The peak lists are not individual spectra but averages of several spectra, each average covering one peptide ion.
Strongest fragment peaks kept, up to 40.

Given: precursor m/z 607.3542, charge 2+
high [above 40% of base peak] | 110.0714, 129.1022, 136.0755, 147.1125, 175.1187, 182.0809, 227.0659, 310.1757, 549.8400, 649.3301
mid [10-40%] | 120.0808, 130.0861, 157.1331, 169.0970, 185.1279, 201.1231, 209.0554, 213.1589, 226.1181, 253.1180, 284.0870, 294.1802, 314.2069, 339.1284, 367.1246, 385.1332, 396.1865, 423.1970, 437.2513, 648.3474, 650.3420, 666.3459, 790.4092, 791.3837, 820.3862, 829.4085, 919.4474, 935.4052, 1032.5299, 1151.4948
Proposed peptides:
1. DRQQLTALIR 60%
2. another sequence or form 40%
Peak assignments: y1 (175.1187), y9(2+) (549.8400)

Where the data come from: The sample was obtained from Escherichia coli. Peptides were fragmented with HCD.